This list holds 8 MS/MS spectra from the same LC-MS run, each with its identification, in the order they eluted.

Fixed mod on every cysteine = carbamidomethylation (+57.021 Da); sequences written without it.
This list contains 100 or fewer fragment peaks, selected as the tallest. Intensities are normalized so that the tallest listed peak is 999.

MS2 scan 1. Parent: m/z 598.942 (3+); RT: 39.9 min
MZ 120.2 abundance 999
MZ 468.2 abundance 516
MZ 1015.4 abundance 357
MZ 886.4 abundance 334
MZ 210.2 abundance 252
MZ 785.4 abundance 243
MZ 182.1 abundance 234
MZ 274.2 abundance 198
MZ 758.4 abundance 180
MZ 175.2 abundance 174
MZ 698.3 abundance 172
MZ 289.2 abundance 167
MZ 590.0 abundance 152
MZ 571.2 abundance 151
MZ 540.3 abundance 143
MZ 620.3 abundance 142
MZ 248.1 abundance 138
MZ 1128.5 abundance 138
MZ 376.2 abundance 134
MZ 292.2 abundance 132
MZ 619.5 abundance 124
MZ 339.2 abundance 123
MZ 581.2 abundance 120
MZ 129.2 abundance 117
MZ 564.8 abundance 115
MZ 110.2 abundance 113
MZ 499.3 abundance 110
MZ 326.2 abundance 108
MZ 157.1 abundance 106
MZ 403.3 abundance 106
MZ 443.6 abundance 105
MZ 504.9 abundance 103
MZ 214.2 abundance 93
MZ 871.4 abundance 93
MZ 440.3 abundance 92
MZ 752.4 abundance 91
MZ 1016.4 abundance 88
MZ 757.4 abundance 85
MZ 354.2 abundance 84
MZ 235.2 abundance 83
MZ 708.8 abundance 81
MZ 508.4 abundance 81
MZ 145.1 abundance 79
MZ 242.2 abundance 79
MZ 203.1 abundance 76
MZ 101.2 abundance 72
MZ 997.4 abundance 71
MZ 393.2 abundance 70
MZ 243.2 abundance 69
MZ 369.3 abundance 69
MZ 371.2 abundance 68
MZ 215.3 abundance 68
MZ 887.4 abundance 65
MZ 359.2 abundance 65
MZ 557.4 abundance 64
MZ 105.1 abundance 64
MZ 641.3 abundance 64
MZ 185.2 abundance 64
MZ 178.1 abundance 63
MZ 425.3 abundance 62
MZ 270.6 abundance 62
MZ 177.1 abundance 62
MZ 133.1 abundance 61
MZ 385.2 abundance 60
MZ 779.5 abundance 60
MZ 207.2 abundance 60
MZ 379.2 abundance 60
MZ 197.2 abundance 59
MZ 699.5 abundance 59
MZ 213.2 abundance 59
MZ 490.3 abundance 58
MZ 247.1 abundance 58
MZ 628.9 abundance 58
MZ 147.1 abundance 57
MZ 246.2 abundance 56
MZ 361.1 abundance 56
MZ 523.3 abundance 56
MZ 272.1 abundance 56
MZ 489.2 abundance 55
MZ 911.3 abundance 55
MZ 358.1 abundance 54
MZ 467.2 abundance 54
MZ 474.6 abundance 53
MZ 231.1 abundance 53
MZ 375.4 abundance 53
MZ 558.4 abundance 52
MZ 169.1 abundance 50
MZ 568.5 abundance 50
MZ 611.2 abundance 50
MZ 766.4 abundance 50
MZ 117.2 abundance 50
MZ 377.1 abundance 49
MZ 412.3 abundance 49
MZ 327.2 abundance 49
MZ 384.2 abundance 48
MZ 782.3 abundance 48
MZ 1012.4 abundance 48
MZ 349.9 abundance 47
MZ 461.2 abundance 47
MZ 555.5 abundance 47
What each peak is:
mz,ion
120.2,immonium F
145.1,b2
157.1,y1-H2O
175.2,y1
274.2,y2
292.2,b3
339.2,y9^3
361.1,b4-H2O
379.2,b4
385.2,y3-H2O
393.2,y7^2
403.3,y3
443.6,y8^2
499.3,y9-H2O^2
508.4,y9^2
540.3,y4
564.8,y10^2
628.9,y11^2
641.3,y5
698.3,y6
708.8,y12^2
752.4,y13^2 or b14-H2O^2
785.4,y7
886.4,y8
887.4,y8 M+1
1015.4,y9
1016.4,y9 M+1
1128.5,y10
Rank 1: SGFSCQIETSGTHEVR 99%
Modifications: only the fixed ones
Formula: C73H115N23O28S
Intensity explained: 42%
Bond coverage: 14 of 15
Neutral mass: 1793.804 Da

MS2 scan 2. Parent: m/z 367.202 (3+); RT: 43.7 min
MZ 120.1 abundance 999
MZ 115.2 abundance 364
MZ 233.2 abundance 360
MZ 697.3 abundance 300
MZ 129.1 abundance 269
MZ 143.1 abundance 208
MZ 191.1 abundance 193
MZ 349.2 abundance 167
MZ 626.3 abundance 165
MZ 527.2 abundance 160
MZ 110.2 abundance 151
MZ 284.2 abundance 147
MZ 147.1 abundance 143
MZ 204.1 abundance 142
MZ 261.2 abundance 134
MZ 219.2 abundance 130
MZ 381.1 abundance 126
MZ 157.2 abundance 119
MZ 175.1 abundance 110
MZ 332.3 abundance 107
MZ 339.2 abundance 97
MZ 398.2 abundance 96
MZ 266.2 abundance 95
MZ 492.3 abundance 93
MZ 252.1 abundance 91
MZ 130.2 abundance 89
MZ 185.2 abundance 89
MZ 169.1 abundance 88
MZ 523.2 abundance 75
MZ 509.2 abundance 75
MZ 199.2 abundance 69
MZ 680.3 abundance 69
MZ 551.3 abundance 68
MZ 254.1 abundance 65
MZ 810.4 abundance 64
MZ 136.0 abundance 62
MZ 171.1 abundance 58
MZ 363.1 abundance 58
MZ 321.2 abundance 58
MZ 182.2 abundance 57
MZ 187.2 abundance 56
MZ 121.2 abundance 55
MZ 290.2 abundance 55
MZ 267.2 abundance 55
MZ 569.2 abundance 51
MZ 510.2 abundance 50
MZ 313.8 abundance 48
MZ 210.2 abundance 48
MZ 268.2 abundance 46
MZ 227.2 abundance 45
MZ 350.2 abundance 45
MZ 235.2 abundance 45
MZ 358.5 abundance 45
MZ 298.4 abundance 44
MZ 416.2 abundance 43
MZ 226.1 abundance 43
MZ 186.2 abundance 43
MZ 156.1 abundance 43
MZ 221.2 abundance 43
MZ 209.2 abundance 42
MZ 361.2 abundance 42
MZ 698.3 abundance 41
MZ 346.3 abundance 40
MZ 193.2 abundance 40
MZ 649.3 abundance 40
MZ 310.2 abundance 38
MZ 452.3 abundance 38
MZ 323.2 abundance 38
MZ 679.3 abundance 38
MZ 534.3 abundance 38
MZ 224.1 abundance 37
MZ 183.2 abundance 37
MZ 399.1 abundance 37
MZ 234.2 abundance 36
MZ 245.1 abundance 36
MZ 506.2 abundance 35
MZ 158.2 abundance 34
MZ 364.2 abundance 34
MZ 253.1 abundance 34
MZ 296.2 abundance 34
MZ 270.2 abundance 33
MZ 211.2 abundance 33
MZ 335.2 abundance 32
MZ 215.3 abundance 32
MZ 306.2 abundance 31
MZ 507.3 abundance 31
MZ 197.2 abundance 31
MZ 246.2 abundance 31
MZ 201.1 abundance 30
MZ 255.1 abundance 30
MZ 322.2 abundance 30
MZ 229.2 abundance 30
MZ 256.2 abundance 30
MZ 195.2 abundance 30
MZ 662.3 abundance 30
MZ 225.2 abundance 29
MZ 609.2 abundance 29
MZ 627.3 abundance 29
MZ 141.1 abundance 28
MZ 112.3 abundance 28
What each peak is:
mz,ion
115.2,a2
120.1,immonium F
129.1,y1-H2O
143.1,b2
147.1,y1
233.2,y6^3
266.2,y2-H2O
284.2,y2
290.2,b3
349.2,y6^2
381.1,y3-NH3
398.2,y3
399.1,y3 M+1
527.2,y4
626.3,y5
627.3,y5 M+1
697.3,y6
698.3,y6 M+1
810.4,y7
Rank 1: AAFLAVENHK 99%
Modifications: none
Formula: C50H78N14O14
Intensity explained: 46%
Bond coverage: 8 of 9
Neutral mass: 1098.584 Da

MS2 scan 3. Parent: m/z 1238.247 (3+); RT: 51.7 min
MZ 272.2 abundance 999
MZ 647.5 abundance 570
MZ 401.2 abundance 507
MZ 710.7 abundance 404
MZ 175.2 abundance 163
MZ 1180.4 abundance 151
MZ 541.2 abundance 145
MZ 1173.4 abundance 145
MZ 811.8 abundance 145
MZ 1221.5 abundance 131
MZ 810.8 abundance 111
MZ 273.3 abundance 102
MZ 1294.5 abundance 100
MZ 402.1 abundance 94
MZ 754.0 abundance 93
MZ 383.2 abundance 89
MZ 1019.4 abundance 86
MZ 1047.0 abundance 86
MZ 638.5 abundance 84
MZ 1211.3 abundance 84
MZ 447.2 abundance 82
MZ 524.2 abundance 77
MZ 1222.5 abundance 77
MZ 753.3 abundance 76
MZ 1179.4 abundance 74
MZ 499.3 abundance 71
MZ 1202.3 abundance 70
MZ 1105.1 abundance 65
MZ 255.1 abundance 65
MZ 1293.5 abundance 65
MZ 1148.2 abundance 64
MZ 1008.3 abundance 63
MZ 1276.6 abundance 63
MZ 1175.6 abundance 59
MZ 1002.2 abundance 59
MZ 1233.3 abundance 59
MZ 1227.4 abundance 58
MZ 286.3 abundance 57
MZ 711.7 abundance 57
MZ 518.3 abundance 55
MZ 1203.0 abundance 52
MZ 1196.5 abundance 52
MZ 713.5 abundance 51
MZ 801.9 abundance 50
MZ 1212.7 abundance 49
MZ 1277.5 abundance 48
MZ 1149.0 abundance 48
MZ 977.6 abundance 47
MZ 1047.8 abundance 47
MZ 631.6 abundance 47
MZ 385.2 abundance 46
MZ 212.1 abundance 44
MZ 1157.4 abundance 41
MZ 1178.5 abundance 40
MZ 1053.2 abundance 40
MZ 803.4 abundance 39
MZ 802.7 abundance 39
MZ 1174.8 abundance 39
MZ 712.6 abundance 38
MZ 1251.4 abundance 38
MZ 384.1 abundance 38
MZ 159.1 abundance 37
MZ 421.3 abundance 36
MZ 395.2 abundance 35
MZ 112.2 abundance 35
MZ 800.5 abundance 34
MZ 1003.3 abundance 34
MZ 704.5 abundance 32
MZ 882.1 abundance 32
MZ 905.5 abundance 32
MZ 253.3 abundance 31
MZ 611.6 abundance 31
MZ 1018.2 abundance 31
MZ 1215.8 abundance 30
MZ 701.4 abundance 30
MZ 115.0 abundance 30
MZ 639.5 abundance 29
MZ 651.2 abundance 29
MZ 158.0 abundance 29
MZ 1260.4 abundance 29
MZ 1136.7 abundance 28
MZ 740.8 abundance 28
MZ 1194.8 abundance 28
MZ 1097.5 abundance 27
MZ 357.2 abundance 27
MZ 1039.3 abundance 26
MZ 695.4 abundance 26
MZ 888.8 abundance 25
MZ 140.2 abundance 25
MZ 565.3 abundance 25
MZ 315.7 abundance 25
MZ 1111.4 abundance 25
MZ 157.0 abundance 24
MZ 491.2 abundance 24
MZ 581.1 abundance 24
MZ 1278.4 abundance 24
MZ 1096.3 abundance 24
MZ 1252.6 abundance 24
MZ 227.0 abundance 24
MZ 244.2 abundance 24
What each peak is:
mz,ion
159.1,immonium W
175.2,y1
255.1,y2-NH3
272.2,y2
286.3,b2
383.2,y3-H2O
385.2,b3
401.2,y3
402.1,y3 M+1
541.2,b4
638.5,b5 or b11-H2O^2
647.5,b11^2
710.7,y13^2
810.8,y15^2
1019.4,y9-NH3
1047.0,b19^2
1180.4,b33^3 or y33-H2O^3
1276.6,b11-NH3
1277.5,b11-NH3 M+1
1293.5,b11
Rank 1: REVRPPAGWEDPNGTNNSDSNGTPQAPRPVDEPR 90%
Modifications: none
Formula: C154H238N52O56
Intensity explained: 51%
Bond coverage: 9 of 33
Neutral mass: 3711.719 Da

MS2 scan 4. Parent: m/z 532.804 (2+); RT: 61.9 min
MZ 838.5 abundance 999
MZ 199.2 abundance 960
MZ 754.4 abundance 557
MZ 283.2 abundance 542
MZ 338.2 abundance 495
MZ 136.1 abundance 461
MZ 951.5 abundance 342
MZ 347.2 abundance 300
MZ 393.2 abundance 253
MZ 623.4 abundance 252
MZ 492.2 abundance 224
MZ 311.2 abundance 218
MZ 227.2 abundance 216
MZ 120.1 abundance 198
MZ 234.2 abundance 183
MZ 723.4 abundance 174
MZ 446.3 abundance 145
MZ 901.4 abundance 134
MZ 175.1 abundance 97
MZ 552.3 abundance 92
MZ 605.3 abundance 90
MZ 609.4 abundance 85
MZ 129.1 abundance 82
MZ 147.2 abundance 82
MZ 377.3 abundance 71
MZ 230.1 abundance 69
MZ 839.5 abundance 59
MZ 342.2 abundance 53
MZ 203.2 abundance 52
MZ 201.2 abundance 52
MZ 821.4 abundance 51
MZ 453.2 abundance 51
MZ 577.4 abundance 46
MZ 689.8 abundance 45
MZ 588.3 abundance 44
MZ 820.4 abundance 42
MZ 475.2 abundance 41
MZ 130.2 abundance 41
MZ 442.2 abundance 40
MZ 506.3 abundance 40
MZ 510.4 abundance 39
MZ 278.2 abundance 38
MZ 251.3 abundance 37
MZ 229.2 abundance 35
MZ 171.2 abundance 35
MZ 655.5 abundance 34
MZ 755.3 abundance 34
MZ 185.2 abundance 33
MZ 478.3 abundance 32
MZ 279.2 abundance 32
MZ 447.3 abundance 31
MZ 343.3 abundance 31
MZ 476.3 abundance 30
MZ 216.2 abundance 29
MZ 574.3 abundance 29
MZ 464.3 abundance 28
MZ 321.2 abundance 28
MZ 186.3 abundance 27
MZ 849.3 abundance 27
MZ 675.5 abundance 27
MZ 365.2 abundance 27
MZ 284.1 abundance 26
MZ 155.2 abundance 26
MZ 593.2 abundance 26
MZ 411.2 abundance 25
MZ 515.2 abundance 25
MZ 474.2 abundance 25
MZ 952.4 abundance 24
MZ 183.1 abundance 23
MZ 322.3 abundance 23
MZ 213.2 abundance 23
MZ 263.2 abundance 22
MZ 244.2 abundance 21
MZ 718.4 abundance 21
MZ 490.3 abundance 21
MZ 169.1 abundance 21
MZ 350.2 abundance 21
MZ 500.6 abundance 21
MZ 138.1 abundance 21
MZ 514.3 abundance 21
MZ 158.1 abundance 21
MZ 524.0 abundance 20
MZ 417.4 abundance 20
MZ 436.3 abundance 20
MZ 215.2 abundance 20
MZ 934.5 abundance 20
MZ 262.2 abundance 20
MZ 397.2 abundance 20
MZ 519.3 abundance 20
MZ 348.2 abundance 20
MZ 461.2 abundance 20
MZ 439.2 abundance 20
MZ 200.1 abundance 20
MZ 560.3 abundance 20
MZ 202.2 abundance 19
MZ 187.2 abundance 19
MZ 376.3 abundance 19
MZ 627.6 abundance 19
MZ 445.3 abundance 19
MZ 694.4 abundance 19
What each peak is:
mz,ion
129.1,y1-H2O
136.1,immonium Y
147.2,y1
199.2,a2
216.2,y2-H2O
227.2,b2
234.2,y2
342.2,b3
347.2,y3
439.2,b4-NH3
446.3,y4
447.3,y4 M+1
609.4,y5
718.4,b6
723.4,y6
820.4,y7-H2O
821.4,y7-NH3
838.5,y7
839.5,y7 M+1
901.4,b8-NH3
934.5,y8-NH3
951.5,y8
952.4,y8 M+1
Rank 1: LLDNYVLSK 99%
Modifications: none
Formula: C49H81N11O15
Intensity explained: 48%
Bond coverage: 8 of 8
Neutral mass: 1063.593 Da

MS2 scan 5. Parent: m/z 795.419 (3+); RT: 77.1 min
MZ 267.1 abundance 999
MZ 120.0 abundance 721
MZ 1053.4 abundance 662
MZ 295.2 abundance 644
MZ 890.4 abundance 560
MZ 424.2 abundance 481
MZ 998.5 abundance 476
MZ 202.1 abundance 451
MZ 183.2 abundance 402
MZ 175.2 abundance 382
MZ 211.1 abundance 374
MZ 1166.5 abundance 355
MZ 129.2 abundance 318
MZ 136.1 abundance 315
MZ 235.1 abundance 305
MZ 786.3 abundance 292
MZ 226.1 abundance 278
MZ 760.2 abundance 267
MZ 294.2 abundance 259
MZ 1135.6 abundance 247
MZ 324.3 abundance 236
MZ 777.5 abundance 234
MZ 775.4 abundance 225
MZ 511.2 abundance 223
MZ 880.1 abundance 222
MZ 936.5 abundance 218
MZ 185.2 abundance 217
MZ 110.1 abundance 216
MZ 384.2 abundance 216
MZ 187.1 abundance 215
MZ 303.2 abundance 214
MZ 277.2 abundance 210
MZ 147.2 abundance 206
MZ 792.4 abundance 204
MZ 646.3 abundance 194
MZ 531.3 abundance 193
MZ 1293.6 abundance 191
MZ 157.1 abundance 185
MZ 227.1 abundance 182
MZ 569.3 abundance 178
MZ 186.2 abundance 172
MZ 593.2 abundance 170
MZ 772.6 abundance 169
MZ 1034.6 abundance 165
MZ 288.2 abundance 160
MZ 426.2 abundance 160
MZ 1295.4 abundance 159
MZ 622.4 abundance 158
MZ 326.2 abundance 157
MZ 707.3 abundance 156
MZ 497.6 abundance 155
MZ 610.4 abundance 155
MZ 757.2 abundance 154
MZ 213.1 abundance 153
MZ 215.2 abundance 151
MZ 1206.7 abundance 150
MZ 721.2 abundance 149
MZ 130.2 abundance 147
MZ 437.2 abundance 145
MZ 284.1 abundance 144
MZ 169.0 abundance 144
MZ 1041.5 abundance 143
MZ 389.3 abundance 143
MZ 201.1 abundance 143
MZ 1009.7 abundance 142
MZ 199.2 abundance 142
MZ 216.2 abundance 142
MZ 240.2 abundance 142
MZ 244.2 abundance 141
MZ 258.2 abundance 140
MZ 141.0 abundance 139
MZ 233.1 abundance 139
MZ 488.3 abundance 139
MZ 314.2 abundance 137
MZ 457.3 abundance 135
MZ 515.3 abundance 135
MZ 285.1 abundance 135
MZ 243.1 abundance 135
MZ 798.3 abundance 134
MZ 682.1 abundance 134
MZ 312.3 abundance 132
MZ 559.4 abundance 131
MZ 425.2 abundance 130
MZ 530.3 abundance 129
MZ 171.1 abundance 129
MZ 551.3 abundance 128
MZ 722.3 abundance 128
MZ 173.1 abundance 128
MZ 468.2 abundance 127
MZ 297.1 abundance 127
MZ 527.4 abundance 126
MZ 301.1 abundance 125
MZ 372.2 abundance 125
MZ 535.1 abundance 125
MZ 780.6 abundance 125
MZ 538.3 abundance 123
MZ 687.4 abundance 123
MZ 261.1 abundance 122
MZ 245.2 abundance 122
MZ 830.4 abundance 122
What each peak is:
mz,ion
129.2,y1-H2O
147.2,y1
202.1,b2
303.2,b3
372.2,y3-NH3 or a4
389.3,y3
488.3,y4
559.4,y5
772.6,y7
830.4,y15^2
880.1,y16^2
936.5,y17^2
998.5,y9 or b19^2
1041.5,y19^2
Rank 1: SNTPIIVDGKDVM(+15.99)PEVNAVLEK 99%
Modifications: oxidation on M13
Formula: C103H174N26O36S
Intensity explained: 14%
Bond coverage: 10 of 21
Neutral mass: 2383.235 Da

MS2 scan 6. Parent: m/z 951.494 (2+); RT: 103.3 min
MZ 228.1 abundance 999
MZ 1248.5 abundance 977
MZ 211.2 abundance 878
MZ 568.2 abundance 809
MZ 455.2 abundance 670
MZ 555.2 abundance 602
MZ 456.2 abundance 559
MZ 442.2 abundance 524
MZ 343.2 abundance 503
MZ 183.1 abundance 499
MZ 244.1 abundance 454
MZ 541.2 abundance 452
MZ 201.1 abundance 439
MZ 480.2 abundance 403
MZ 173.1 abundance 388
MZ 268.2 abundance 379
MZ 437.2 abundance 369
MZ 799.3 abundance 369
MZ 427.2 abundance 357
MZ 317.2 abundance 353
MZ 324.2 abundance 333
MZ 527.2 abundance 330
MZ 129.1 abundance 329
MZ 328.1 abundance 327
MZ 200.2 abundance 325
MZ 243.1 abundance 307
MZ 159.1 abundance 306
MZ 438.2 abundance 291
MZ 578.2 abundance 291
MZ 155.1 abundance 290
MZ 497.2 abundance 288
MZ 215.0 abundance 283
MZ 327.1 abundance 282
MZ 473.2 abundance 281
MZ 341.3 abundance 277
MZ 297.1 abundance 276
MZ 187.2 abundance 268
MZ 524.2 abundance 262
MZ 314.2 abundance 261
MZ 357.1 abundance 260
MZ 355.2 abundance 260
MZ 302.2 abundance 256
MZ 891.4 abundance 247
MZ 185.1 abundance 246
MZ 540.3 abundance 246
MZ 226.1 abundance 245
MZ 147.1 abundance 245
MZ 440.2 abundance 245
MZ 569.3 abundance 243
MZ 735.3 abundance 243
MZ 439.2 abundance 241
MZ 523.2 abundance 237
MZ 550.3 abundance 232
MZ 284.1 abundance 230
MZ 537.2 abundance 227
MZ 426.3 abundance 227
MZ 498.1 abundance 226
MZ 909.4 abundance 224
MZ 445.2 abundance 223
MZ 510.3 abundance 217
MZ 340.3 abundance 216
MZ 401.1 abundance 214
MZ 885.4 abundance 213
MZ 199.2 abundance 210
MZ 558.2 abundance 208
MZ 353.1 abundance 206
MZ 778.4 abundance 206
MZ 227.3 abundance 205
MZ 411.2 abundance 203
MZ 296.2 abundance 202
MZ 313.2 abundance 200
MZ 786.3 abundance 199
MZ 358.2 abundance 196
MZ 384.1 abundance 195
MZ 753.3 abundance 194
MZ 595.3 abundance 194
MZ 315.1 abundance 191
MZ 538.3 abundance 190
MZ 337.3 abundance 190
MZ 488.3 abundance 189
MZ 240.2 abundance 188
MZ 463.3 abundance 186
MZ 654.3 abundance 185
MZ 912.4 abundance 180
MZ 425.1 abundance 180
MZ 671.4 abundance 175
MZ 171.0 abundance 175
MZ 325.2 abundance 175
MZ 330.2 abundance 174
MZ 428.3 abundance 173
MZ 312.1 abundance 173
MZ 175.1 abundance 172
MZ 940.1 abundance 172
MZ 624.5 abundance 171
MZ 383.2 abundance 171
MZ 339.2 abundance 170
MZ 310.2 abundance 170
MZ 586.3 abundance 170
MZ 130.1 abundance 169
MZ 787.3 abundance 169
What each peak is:
mz,ion
129.1,y1-H2O
147.1,y1
200.2,a2
228.1,b2
313.2,a3
317.2,y3-H2O
324.2,b3-NH3
341.3,b3
445.2,y4-H2O
455.2,y8^2
463.3,y4
537.2,b5-H2O
555.2,b5
578.2,y5
654.3,b6
909.4,y8
1248.5,y11
Rank 1: LNIDVVPIESMIDQMGK 99%
Modifications: none
Formula: C82H140N20O27S2
Intensity explained: 23%
Bond coverage: 8 of 16
Neutral mass: 1900.973 Da

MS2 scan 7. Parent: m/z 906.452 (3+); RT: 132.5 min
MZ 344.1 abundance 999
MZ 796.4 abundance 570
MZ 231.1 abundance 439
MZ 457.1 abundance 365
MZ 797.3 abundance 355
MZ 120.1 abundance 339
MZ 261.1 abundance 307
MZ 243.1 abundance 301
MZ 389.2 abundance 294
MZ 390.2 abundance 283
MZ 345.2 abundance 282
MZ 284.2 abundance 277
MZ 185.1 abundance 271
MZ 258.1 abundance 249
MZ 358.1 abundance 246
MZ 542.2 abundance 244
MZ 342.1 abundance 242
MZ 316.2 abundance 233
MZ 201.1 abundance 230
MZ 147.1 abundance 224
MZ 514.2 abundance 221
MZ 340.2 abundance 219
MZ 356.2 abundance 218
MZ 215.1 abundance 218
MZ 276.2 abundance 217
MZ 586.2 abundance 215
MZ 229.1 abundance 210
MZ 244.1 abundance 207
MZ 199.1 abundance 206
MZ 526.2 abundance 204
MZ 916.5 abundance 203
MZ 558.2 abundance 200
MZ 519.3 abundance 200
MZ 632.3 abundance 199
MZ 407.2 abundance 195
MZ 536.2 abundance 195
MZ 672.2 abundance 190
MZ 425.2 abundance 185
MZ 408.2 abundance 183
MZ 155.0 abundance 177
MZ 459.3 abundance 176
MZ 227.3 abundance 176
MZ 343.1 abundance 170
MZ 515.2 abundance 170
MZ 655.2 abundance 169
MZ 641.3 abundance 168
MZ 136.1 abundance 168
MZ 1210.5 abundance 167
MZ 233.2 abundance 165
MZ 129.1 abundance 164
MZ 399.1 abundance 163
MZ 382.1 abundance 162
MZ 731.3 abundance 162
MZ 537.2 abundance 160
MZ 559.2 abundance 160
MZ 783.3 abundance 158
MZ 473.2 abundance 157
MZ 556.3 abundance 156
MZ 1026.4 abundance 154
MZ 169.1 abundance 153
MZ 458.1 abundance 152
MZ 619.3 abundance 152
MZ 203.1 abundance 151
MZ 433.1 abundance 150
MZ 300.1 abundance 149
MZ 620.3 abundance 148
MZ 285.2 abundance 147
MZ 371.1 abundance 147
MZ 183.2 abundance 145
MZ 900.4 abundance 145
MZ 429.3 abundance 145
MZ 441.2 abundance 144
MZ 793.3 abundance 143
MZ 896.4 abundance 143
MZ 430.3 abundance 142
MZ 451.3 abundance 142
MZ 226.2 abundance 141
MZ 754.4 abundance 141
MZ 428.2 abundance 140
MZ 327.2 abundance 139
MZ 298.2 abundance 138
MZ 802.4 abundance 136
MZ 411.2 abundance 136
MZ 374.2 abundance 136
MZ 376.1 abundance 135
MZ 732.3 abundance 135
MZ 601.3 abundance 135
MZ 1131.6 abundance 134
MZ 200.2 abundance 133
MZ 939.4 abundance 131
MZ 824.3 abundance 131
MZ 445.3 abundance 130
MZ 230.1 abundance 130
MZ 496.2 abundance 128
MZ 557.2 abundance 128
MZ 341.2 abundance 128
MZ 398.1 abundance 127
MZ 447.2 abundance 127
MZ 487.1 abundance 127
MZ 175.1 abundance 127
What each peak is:
mz,ion
120.1,immonium F
129.1,y1-H2O
136.1,immonium Y
147.1,y1
231.1,b2
258.1,y2-H2O
276.2,y2
344.1,b3
389.2,y3
457.1,b4
458.1,b4 M+1
519.3,y4-NH3
536.2,y4
558.2,a5
586.2,b5
796.4,y6
797.3,y6 M+1
Rank 1: DDLLEVAMELEHIALNDPYFIEK 99%
Modifications: none
Formula: C123H189N27O40S
Intensity explained: 27%
Bond coverage: 9 of 22
Neutral mass: 2716.334 Da

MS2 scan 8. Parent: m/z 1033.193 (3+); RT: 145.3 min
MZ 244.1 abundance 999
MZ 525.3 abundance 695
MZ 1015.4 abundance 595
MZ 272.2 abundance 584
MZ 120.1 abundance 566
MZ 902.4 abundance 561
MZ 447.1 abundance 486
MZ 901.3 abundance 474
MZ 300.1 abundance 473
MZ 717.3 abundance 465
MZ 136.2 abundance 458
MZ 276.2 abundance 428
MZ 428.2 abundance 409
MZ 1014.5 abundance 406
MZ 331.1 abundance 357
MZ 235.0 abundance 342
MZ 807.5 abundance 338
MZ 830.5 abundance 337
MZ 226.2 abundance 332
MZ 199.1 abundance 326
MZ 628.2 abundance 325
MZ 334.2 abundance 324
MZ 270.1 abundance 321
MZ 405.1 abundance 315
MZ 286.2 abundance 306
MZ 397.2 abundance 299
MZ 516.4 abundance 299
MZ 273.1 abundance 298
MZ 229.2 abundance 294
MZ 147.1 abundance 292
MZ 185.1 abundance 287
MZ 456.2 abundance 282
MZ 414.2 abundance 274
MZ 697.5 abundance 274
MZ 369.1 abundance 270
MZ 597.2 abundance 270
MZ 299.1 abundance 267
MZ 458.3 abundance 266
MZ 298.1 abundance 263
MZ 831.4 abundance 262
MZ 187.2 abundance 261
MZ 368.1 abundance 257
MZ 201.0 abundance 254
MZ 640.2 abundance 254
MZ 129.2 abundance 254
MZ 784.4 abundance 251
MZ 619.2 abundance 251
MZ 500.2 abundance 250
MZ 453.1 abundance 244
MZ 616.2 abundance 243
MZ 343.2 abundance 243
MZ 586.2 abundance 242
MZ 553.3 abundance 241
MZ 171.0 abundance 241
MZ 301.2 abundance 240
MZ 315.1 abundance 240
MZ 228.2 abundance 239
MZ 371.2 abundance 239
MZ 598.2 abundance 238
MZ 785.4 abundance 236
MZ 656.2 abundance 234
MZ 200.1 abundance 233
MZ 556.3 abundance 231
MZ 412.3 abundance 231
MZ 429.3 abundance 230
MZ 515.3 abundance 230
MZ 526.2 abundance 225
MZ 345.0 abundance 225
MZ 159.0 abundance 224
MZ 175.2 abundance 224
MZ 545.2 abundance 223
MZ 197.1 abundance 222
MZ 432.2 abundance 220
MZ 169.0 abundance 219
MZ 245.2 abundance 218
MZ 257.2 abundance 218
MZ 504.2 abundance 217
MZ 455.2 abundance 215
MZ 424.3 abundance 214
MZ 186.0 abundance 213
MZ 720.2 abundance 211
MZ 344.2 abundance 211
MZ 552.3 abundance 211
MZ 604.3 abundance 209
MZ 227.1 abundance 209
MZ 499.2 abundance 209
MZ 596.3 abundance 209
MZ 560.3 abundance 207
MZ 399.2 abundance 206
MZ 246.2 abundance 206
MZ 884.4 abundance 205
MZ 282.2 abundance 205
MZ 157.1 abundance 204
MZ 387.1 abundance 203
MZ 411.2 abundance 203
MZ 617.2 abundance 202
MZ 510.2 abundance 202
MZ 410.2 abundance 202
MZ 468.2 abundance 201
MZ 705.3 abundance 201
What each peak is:
mz,ion
159.0,b2
175.2,y1
244.1,a3
272.2,b3
276.2,y2
371.2,b4
405.1,y3
500.2,b5
720.2,y6 or b16^2
784.4,b8
807.5,y7
Rank 1: SALVENGIATVQAGAGIVLDSVPQSEADETR 90%
Modifications: none
Formula: C130H217N37O50
Intensity explained: 14%
Bond coverage: 9 of 30
Neutral mass: 3096.557 Da

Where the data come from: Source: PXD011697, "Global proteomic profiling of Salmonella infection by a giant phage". Organism(s): Salmonella phage SPN3US. The sample: material: cells; medium: M9CA medium with glucose. Protease for the digest: trypsin. MS/MS acquired on Orbitrap Fusion Lumos. Low-resolution MS/MS; allow 0.5 m/z on fragment masses.